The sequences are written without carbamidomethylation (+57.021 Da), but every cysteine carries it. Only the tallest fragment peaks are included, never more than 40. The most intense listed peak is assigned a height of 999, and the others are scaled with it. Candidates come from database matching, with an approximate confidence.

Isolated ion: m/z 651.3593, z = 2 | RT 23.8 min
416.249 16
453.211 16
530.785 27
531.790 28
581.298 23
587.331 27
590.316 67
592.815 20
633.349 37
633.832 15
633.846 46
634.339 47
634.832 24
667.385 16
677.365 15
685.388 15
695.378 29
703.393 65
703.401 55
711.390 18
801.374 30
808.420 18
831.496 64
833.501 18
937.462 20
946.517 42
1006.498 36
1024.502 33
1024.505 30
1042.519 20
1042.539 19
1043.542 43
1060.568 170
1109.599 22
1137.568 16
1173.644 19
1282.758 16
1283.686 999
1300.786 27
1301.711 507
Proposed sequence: QINDKINESIK, probability 99%
Modified residues: none
Molecular formula: C55H96N16O20
Monoisotopic mass: 1300.6987 Da
Bond coverage: 7 of 10
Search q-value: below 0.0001
Order not shown by the fragments: N7-S9, I10-K11
Assigned peaks:
416.249 16 y7++
453.211 16 b4-H2O+
530.785 27 y9++
531.790 28 ?
581.298 23 b5-H2O+
587.331 27 y10++
590.316 67 y5+
592.815 20 ?
633.349 37 ?
633.832 15 ?
633.846 46 ?
634.339 47 ?
634.832 24 ?
667.385 16 ?
677.365 15 ?
685.388 15 y6-H2O+
695.378 29 b6-NH3+
703.393 65 ?
703.401 55 y6+
711.390 18 ?
801.374 30 ?
808.420 18 ?
831.496 64 y7+
833.501 18 ?
937.462 20 ?
946.517 42 y8+
1006.498 36 ?
1024.502 33 ?
1024.505 30 b9-H2O+
1042.519 20 b9+
1042.539 19 ?
1043.542 43 y9-NH3+
1060.568 170 y9+
1109.599 22 ?
1137.568 16 ?
1173.644 19 y10+
1282.758 16 ?
1283.686 999 ?
1300.786 27 ?
1301.711 507 parent+

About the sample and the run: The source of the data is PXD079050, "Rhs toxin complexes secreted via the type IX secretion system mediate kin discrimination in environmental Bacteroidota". The material is from Chryseobacterium nematophagum. Sample conditions: material: culture supernatant (secreted proteins); time: overnight culture; extract: TCA precipitation. Digested with trypsin. Source instrument: timsTOF HT.